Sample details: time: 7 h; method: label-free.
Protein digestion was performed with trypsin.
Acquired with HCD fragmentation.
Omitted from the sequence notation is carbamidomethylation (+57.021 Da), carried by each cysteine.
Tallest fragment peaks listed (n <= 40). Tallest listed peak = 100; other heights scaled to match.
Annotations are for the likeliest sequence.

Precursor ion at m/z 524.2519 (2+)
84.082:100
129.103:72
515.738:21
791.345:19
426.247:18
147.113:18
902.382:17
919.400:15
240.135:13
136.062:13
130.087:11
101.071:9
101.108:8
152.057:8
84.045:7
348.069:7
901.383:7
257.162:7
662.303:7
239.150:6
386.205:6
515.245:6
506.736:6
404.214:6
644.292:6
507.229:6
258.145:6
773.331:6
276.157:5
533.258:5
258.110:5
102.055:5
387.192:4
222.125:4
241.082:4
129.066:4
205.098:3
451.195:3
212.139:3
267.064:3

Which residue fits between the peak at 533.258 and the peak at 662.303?
The gap amounts to 129.045; the matching residue is glutamate (E) at residue mass 129.043.

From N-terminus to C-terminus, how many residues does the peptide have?
8 residues long.

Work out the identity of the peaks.
84.045 = immonium E-H2O, 84.082 = immonium K-NH3, 101.071 = immonium Q, 101.108 = a1, 102.055 = immonium E, 129.103 = y1-H2O, 130.087 = y1-NH3, 147.113 = y1, 239.150 = b2-H2O, 240.135 = b2-NH3, 257.162 = b2, 258.110 = int. QE, 258.145 = y2-H2O, 276.157 = y2, 386.205 = b3, 387.192 = y3-NH3, 404.214 = y3, 451.195 = b7 2+, 515.245 = b4, 515.738 = precursor-NH3 2+, 533.258 = y4, 644.292 = b5, 662.303 = y5, 773.331 = y6-H2O, 791.345 = y6, 901.383 = b7, 902.382 = y7-NH3, 919.400 = y7

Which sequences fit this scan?
KQEEEQEK
Confidence in the match: 99%

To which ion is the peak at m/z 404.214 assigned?
The peak at m/z 404.214 belongs to y3, i.e. the last 3 residues (QEK), charge 1+.

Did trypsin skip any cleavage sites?
1, C-terminal to K1.

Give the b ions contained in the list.
b2, b3, b4, b5 and b7.

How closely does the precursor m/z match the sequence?
With a calculated m/z of 524.2513, the error comes to +1.2 ppm.